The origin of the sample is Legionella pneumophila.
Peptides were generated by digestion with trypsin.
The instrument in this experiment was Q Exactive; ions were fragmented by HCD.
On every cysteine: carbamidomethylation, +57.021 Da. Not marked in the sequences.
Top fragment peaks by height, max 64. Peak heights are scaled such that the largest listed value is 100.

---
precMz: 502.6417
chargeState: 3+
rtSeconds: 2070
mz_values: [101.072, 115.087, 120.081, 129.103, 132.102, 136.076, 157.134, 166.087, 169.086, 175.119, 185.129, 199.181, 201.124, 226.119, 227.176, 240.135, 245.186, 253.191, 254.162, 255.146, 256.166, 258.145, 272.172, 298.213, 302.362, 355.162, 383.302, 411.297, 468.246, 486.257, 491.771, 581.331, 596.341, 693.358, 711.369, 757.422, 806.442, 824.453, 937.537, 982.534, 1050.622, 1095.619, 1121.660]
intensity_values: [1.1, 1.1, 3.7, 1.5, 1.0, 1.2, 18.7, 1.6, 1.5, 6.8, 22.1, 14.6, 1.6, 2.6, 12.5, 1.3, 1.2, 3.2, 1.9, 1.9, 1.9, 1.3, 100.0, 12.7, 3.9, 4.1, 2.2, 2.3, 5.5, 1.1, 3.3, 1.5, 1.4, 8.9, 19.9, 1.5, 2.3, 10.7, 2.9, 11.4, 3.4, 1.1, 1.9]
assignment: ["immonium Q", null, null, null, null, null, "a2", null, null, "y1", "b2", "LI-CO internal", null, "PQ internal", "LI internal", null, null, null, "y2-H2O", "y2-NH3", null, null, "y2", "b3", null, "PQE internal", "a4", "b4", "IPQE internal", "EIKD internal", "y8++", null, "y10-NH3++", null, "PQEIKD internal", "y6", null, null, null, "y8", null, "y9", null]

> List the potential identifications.
LALIIPQEIKDPR (confident)

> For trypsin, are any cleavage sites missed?
1 left uncut: after K10.

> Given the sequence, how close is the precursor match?
The m/z should be 502.6398 in theory, so the error is +3.7 ppm.

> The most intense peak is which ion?
Identity of m/z 272.172: y2 - the last 2 residues (PR), charge 1+.

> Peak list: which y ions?
y1, y2, y6, y8 and y9.